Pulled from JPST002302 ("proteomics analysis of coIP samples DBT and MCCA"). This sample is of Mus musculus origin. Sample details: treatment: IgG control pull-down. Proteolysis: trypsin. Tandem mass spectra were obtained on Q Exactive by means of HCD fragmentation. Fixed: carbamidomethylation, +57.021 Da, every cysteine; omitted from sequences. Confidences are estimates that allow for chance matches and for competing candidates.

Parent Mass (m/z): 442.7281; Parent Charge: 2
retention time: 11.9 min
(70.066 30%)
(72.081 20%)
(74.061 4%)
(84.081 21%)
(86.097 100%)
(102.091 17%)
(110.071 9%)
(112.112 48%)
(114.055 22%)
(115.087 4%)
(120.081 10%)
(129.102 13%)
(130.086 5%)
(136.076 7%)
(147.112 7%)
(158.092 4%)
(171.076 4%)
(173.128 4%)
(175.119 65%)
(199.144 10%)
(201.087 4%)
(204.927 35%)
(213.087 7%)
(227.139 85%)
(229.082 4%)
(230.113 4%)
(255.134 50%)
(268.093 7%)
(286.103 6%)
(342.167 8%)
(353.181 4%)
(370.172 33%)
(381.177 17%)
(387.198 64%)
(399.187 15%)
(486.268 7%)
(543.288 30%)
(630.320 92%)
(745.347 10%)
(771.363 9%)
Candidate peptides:
* (+26)-LDSGVPDR [0.90]
Modifications: an acetaldehyde adduct on the N-terminus
Calculated mass: 883.4399 Da
Mass error: +1.9 ppm
Explained intensity: 76%
Bonds covered: 6 of 7
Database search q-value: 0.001
Peak annotations:
  175.119 y1 +R
  387.198 y3 +PD
  486.268 y4 +V
  543.288 y5 +G
  630.320 y6 +S
  745.347 y7 +D
  255.134 b2 +(+26)-LD
  342.167 b3 +S
  399.187 b4 +G
  158.092 y1-NH3
  370.172 y3-NH3
  381.177 b4-H2O
  112.112 a1
  227.139 a2
  213.087 internal PD
  70.066 imm(P)
  72.081 imm(V)
  86.097 imm(L/I)